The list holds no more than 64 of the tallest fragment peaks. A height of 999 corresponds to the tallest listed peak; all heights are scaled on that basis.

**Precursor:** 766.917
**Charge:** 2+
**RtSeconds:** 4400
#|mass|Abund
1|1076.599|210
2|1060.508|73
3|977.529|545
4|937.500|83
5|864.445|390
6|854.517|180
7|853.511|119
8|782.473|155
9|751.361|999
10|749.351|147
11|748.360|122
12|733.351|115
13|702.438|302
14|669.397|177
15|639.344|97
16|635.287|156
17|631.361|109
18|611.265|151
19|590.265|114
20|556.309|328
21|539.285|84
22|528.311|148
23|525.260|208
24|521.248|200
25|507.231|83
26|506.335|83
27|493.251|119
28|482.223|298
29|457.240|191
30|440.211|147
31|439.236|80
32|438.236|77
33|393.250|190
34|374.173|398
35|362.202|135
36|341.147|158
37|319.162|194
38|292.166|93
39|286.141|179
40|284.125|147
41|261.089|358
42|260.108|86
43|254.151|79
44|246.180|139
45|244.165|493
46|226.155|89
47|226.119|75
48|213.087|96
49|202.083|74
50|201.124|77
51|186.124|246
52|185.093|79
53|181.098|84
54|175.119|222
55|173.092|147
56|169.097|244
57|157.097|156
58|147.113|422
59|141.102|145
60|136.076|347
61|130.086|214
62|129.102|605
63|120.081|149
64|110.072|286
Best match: VGDK(+57.02)VLLPEYGGTK
Estimated confidence: 70%
Lower-ranked matches: anything else - 30%
Ion assignments:
- 129.102: a2
- 130.086: y1-NH3
- 136.076: Imm-Y
- 147.113: y1
- 157.097: b2
- 362.202: y4
- 440.211: b4-NH3
- 457.240: b4
- 525.260: y5
- 528.311: a5
- 539.285: b5-NH3
- 556.309: b5
- 631.361: y11 2+
- 669.397: b6
- 733.351: y7-H2O
- 751.361: y7
- 782.473: b7
- 864.445: y8
- 977.529: y9
- 1076.599: y10

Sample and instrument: In terms of species, the sample is from Mus musculus. Sample details: genotype: wild type. The digest was prepared with trypsin. Recorded with HCD fragmentation (instrument: Q Exactive Plus).